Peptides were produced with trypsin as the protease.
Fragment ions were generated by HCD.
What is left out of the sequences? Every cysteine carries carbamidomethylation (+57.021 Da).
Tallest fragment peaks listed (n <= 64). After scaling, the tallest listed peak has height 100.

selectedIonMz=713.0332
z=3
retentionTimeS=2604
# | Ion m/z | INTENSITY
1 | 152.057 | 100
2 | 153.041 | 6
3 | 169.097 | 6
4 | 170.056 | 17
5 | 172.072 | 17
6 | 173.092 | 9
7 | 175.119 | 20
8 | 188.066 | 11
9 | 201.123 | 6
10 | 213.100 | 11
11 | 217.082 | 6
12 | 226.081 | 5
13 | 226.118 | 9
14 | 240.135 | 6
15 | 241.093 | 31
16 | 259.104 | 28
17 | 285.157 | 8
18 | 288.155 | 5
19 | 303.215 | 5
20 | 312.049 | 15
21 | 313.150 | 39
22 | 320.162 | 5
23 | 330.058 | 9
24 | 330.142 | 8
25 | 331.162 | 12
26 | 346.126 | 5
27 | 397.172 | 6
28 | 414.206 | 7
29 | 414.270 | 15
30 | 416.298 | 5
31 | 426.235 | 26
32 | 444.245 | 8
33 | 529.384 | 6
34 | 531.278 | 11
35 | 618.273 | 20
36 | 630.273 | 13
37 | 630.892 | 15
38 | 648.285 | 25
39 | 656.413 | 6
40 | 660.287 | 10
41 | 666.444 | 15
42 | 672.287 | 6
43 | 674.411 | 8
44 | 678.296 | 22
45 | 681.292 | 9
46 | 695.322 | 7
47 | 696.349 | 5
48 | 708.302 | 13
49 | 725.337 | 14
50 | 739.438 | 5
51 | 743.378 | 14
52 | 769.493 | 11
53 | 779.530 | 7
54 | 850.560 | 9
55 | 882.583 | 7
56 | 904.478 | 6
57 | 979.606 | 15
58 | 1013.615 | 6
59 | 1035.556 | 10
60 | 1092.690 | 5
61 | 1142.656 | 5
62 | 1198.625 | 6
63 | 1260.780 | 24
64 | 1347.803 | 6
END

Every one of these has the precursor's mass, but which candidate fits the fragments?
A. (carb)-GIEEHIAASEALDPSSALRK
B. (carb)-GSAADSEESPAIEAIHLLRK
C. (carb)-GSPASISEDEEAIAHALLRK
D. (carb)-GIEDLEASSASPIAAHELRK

Choose B, (carb)-GSAADSEESPAIEAIHLLRK.

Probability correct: 99%
Annotated peaks: y2 303.215, y3 416.298, y4 529.384, y5 666.444, y6 779.530, y7 850.560, y8 979.606, y9 1092.690, y11 1260.780, y11(2+) 630.892, y12 1347.803, y12(2+) 674.411, y16(2+) 904.478, b2 188.066, b3 259.104, b4 330.142, b2-H2O 170.056, b3-H2O 241.093, int(SEE) 346.126